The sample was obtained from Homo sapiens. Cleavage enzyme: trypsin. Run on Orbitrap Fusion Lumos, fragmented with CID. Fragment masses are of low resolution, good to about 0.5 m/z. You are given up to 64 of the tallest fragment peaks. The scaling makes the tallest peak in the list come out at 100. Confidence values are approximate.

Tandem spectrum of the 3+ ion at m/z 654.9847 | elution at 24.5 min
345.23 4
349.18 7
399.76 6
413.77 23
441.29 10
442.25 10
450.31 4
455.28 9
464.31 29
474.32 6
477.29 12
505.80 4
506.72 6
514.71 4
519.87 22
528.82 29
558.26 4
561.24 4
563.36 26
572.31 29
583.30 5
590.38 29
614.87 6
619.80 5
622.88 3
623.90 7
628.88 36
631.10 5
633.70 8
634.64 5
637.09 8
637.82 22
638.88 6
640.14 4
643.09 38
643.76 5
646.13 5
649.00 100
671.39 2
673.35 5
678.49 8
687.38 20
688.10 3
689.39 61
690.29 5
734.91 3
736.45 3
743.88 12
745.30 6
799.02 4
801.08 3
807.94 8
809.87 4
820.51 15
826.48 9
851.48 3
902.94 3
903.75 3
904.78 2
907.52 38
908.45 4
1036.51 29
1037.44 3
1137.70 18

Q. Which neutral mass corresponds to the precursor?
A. 1961.932 Da [(m/z − 1.00728) × 3].

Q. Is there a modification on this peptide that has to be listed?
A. Yes. What should be reported: a TMT 6/10/11-plex tag on the N-terminus.

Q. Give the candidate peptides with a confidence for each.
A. {"[TMT6plex]-DESQHTESMVLQSSR": "secure"}

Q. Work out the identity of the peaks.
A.
y3	349.18
y4	477.29
y5	590.38
y7	820.51
y8	907.52
y9	1036.51
y10	1137.70
y13^2	745.30
y14^2	809.87
b2	474.32
b3	561.24
b5	826.48
b5^2	413.77
b6^2	464.31
b7^2	528.82
b8^2	572.31
b10^2	687.38
b11^2	743.88
b12^2	807.94
b13^2	851.48
b7-H2O^2	519.87
b8-H2O^2	563.36
b9-H2O^2 or y11-H2O^2	628.88
y11^2 or b9^2	637.82
y6 or b4	689.39
prec-H2O^3	649.00
y8+i	908.45
y9+i	1037.44

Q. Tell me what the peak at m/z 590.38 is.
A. You are looking at y5 at m/z 590.38, which corresponds to the last 5 residues (LQSSR), charge 1+.

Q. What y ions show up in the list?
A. y3, y4, y5, y7, y8, y9, y10, y13 and y14.

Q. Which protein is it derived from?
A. mRNA export factor GLE1 (GLE1, Q53GS7), residues 110 to 124.